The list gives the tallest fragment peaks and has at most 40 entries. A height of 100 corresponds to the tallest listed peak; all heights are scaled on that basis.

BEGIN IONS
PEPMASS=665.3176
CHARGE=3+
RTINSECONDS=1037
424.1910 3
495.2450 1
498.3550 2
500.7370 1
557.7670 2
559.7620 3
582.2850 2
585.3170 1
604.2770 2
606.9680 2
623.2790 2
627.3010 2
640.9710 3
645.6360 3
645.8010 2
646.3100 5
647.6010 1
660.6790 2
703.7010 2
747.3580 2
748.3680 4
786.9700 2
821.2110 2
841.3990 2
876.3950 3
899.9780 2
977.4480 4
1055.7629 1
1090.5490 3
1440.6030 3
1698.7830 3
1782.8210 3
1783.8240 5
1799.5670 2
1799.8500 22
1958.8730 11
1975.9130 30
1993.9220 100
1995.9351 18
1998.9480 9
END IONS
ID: GHTQIQAGSHTETVEQDR
P(correct): 90%
Elemental formula: C80H128N28O32
Mass error: +3.0 ppm
Cleavages seen: 8 of 17
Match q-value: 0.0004
Organism: Homo sapiens
Precursor neutral mass: 1992.931 Da
What each peak is: 424.1910 is b4 | 500.7370 is b10-NH3++ | 557.7670 is y9++ | 559.7620 is b11++ | 646.3100 is y5 | 747.3580 is y6 | 841.3990 is y15-NH3++ | 876.3950 is y7 | 977.4480 is y8 | 1440.6030 is y13-NH3 | 1698.7830 is y15 | 1782.8210 is y16-NH3 | 1783.8240 is y16-NH3 iso1 | 1799.8500 is y16 | 1993.9220 is parent

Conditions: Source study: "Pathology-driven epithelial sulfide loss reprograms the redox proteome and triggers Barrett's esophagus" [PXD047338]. Material from Homo sapiens was analysed. Sample conditions: material: esophageal biopsy. Digestion protease: trypsin. The instrument in this experiment was timsTOF Pro 2.